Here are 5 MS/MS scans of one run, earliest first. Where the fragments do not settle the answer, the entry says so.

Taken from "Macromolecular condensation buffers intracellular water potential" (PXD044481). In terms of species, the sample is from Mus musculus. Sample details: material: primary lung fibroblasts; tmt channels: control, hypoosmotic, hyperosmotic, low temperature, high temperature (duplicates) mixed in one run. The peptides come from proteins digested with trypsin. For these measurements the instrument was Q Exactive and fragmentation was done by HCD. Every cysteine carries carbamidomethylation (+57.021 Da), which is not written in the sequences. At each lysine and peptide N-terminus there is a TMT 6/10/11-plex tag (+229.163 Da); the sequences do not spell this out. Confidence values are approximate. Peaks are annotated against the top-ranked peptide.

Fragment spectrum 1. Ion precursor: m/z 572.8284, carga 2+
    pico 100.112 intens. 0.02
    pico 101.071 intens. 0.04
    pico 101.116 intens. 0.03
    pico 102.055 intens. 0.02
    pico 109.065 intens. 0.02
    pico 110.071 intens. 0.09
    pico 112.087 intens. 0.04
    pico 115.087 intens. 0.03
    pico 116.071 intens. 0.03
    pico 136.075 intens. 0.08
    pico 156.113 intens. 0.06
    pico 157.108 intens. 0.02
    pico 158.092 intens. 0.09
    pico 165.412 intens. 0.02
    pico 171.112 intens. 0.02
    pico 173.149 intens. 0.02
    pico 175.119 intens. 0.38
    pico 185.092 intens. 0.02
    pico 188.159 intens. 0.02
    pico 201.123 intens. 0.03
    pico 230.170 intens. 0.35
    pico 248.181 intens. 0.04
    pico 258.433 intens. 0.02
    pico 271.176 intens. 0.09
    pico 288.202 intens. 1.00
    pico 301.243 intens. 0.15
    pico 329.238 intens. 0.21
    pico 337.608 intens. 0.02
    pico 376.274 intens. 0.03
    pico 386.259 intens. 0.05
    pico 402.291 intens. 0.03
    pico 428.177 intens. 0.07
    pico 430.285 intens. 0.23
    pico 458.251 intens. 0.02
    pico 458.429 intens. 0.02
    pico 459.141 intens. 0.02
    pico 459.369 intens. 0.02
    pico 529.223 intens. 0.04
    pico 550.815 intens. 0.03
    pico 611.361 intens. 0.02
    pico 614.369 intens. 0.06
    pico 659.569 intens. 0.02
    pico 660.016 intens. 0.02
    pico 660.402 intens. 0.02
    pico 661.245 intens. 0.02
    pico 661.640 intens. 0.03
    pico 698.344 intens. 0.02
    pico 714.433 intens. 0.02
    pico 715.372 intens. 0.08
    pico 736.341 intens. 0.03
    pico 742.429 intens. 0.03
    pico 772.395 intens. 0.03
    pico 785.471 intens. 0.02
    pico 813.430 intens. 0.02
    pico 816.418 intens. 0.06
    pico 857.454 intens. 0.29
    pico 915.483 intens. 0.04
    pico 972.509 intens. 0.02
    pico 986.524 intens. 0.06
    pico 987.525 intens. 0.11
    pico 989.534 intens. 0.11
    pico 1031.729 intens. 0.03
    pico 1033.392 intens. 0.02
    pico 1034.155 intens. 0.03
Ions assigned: 175.119 = y1+ +R, 288.202 = y2+ +L, 715.372 = y6+, 816.418 = y7+ +T, 329.238 = b1+ +V, 430.285 = b2+ +T, 614.369 = b4+ +PS, 742.429 = b5+ +Q, 857.454 = b6+ +D, 157.108 = y1-H2O+, 158.092 = y1-NH3+, 271.176 = y2-NH3+, 698.344 = y6-NH3+, 301.243 = a1+, 402.291 = a2+, 714.433 = a5+, 185.092 = int. PS, 428.177 = int. PSQD, 101.071 = imm(Q), 112.087 = imm(R-NH3), 230.170 = tag ion
Interpretation: VTPSQDLR
Posterior probability: 0.98
Alternatives: n/a
Share of listed intensity explained: 69%; Bonds covered: 6 of 7; Protein match: Beta-1,3-glucosyltransferase (B3glct, Q8BHT6); Order not fixed by the main ion series: P3-S4

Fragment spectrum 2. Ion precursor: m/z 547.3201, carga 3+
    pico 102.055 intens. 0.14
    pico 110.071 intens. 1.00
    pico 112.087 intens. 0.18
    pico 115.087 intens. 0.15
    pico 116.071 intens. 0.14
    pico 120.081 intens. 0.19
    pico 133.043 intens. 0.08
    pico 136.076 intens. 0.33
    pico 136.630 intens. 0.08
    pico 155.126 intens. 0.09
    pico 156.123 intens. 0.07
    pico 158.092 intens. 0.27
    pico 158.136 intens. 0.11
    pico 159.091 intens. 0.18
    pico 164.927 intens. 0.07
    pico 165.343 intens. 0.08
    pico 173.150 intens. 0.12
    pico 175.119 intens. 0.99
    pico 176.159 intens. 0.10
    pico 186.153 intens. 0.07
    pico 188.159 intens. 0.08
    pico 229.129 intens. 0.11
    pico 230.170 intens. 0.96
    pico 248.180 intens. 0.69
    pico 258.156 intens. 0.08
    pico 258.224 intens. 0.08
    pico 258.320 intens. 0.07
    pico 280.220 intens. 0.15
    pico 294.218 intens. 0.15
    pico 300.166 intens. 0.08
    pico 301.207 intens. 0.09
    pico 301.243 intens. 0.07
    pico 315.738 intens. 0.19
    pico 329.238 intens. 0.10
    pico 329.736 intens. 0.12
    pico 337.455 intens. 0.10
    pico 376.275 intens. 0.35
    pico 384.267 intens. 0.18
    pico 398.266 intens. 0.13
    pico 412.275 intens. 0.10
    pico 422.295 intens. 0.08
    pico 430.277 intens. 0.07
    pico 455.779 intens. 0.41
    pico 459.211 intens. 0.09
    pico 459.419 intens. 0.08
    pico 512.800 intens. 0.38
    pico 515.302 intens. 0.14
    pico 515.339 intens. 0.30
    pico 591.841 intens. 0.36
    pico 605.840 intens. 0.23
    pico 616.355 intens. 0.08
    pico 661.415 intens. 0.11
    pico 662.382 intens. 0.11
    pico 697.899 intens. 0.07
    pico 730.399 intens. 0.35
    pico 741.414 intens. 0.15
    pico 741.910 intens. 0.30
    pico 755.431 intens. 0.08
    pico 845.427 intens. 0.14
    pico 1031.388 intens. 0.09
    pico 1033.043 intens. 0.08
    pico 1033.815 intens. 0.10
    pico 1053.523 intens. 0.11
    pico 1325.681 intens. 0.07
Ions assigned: 175.119 = y1+ +R, 430.277 = y4+ +LAA, 616.355 = y5+ +W, 730.399 = y6+ +N, 845.427 = y7+ +D, 1053.523 = y9+ +AH, 294.218 = b1++ +K, 329.736 = b2++ +A, 398.266 = b3++ +H, 455.779 = b4++ +D, 512.800 = b5++ +N, 605.840 = b6++ +W, 662.382 = b7++ +L, 697.899 = b8++ +A, 158.092 = y1-NH3+, 229.129 = y2-NH3+, 300.166 = y3-NH3+, 110.071 = imm(H), 112.087 = imm(R-NH3), 159.091 = imm(W), 230.170 = tag ion
Interpretation: KAHDNWLAAR
Posterior probability: 0.99
Alternatives: n/a
Share of listed intensity explained: 50%; Bonds covered: 9 of 9; Protein match: Melanoma inhibitory activity protein 2 (Mia2, Q91ZV0); Order not fixed by the main ion series: none

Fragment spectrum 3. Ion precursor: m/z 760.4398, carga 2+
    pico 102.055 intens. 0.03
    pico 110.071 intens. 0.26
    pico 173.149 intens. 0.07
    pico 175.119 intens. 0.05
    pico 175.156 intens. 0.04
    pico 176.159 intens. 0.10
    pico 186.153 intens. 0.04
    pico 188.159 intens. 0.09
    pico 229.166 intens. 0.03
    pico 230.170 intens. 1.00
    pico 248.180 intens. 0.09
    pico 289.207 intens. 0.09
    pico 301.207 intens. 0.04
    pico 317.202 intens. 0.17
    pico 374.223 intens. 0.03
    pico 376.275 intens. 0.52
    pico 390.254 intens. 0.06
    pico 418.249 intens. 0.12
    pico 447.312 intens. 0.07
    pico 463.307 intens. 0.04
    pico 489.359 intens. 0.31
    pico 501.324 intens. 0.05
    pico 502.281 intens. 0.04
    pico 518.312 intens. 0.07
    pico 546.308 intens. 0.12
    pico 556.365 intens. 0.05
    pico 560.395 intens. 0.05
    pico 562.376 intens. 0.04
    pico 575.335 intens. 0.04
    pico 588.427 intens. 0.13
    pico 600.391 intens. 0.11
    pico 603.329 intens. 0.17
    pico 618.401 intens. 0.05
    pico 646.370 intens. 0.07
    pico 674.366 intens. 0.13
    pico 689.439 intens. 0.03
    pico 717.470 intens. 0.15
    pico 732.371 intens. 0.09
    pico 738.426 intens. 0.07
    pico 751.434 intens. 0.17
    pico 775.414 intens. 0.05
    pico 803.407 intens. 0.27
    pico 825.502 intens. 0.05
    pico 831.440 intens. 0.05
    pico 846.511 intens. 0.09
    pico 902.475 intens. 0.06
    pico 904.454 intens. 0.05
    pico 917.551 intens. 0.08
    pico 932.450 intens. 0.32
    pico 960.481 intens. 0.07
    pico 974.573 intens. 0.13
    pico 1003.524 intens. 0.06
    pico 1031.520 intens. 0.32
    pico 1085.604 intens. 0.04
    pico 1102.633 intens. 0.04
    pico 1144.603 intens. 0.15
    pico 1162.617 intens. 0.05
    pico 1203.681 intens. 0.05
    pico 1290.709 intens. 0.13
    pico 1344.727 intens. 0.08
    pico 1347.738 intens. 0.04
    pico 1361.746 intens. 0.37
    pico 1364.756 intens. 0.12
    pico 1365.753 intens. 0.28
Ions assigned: 376.275 = y1+ +K, 489.359 = y2+ +L, 588.427 = y3+ +V, 717.470 = y4+ +E, 846.511 = y5+ +E, 917.551 = y6+ +A, 974.573 = y7+ +G, 1102.633 = y8+ +Q, 1203.681 = y9+ +T, 317.202 = b1+ +S, 418.249 = b2+ +T, 546.308 = b3+ +Q, 603.329 = b4+ +G, 674.366 = b5+ +A, 803.407 = b6+ +E, 932.450 = b7+ +E, 1031.520 = b8+ +V, 1144.603 = b9+ +L, 1085.604 = y8-NH3+, 289.207 = a1+, 390.254 = a2+, 518.312 = a3+, 575.335 = a4+, 646.370 = a5+, 775.414 = a6+, 904.454 = a7+, 1003.524 = a8+, 751.434 = prec-H2O++, 102.055 = imm(E), 230.170 = tag ion
Interpretation: STQGAEEVLK
Posterior probability: 0.99
Alternatives: n/a
Share of listed intensity explained: 64%; Bonds covered: 9 of 9; Protein match: Plectin (Plec, Q9QXS1); Order not fixed by the main ion series: none

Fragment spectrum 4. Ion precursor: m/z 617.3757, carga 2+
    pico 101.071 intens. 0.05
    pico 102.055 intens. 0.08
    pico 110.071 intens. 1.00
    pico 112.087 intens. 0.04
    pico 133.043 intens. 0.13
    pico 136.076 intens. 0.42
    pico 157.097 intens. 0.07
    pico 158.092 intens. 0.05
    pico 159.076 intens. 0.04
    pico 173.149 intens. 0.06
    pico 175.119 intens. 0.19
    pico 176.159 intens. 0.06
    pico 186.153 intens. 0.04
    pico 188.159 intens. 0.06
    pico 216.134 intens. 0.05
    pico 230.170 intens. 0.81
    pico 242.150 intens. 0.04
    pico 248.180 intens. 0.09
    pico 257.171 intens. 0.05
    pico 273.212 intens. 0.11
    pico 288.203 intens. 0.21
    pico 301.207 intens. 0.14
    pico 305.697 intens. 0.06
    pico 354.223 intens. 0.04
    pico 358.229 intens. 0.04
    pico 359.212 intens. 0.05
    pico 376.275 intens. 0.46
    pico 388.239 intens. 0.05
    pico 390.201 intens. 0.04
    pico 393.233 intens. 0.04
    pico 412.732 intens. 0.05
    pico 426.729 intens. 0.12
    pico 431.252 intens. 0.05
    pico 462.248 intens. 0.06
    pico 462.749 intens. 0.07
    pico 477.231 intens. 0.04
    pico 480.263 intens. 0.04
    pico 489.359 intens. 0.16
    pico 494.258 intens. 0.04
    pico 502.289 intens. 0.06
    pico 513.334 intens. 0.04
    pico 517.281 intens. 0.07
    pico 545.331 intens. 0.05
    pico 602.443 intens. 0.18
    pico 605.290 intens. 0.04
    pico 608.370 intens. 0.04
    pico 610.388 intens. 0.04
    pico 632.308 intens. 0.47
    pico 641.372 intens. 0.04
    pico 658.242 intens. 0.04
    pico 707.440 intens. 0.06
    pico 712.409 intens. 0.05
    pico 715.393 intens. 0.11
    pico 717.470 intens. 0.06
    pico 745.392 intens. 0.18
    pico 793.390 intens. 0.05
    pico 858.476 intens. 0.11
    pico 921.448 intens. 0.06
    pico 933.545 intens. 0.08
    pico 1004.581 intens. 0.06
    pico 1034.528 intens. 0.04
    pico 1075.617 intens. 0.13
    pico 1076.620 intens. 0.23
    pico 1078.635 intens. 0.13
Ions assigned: 376.275 = y1+ +K, 489.359 = y2+ +I, 602.443 = y3+ +I, 717.470 = y4+ +D, 933.545 = y6+ +SE, 301.207 = b1+ +A, 388.239 = b2+ +S, 517.281 = b3+ +E, 632.308 = b4+ +D, 745.392 = b5+ +I, 858.476 = b6+ +I, 273.212 = a1+, 608.370 = prec-H2O++, 102.055 = imm(E), 230.170 = tag ion
Interpretation: ASEDIIK
Posterior probability: 0.50
Alternatives: ASEDLLK 0.50

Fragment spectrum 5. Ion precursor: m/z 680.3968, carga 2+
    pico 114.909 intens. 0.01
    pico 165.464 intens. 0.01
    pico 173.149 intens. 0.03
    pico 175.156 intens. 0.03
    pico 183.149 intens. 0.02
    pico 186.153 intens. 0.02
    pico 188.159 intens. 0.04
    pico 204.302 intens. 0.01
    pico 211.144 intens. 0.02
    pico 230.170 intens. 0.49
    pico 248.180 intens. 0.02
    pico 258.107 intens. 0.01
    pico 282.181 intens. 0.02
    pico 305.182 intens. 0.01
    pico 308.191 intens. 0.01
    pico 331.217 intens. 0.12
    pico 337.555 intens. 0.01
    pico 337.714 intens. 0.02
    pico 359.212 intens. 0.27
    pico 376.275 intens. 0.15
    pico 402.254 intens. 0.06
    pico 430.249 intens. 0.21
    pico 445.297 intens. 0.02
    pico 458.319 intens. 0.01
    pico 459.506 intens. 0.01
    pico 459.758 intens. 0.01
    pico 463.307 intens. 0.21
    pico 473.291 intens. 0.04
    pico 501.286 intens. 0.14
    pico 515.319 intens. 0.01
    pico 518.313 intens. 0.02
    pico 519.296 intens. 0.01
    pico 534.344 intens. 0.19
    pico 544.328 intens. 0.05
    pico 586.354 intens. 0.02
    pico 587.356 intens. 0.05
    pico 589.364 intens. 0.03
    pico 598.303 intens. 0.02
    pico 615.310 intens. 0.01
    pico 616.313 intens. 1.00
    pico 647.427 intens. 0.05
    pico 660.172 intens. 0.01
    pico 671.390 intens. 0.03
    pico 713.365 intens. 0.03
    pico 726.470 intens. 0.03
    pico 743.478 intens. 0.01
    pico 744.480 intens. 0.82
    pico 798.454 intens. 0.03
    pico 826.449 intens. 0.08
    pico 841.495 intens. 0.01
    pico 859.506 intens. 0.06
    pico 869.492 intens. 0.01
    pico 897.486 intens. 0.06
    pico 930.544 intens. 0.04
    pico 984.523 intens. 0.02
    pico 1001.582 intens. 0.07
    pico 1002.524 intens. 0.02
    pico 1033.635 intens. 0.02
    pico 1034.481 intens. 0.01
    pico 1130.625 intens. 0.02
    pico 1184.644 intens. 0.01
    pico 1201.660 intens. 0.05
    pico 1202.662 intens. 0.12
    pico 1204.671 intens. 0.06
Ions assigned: 376.275 = y1+ +K, 463.307 = y2+ +S, 534.344 = y3+ +A, 647.427 = y4+ +L, 744.480 = y5+ +P, 859.506 = y6+ +D, 930.544 = y7+ +A, 1001.582 = y8+ +A, 359.212 = b1+ +E, 430.249 = b2+ +A, 501.286 = b3+ +A, 616.313 = b4+ +D, 713.365 = b5+ +P, 826.449 = b6+ +L, 897.486 = b7+ +A, 984.523 = b8+ +S, 445.297 = y2-H2O+, 726.470 = y5-H2O+, 841.495 = y6-H2O+, 598.303 = b4-H2O+, 331.217 = a1+, 402.254 = a2+, 473.291 = a3+, 798.454 = a6+, 869.492 = a7+, 671.390 = prec-H2O++, 183.149 = int. PL-CO, 211.144 = int. PL, 258.107 = int. AAD, 282.181 = int. PLA, 230.170 = tag ion
Interpretation: EAADPLASK
Posterior probability: 0.99
Alternatives: n/a
Share of listed intensity explained: 85%; Bonds covered: 8 of 8; Protein match: Coatomer subunit beta (Copb1, Q9JIF7); Order not fixed by the main ion series: none